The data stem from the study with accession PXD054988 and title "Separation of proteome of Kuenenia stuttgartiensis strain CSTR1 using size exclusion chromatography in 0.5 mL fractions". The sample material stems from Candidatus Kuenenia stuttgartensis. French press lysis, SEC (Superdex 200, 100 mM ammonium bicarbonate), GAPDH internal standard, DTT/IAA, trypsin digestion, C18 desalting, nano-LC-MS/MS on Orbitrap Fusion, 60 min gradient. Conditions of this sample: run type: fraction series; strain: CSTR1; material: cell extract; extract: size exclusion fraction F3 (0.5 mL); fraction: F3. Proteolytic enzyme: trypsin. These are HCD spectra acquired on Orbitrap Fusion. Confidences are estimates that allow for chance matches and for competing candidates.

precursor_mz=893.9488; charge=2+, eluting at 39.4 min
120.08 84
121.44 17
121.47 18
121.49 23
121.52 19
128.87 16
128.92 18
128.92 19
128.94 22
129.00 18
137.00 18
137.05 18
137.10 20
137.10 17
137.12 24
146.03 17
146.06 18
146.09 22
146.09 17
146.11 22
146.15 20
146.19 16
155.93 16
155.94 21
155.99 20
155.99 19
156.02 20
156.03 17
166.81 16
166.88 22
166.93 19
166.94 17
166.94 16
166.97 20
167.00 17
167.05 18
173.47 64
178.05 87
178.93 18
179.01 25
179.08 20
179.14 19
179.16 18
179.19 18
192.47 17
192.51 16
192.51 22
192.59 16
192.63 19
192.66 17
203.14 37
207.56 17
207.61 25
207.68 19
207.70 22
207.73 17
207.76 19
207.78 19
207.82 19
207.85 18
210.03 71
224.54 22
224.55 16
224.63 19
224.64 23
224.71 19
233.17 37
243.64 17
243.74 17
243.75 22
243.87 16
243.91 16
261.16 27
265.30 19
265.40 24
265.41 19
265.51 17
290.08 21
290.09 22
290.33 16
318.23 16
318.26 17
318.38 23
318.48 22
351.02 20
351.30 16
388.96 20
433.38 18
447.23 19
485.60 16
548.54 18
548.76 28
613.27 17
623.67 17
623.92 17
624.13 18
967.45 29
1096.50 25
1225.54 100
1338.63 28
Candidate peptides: {"FIADYGSNVEEIFVLA": 0.85}
PTMs: none
Molecular formula: C84H123N17O26
Calculated mass: 1785.8825 Da
Backbone bonds with an ion: 7 of 15
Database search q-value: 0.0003
Protein match: Glutamate synthase (NADPH) large chain (KsCSTR_24380, Q1Q3W5)
Location: 428-443
Taxon: Kuenenia stuttgartiensis
Measured neutral mass: 1785.883 Da
Termini: one end was not made by the enzyme
Interpreted peaks: 203.14 y2 | 261.16 b2 | 447.23 b4 | 967.45 b9 | 1096.50 b10 | 1225.54 b11 | 1338.63 b12 | 233.17 a2 | 120.08 immonium F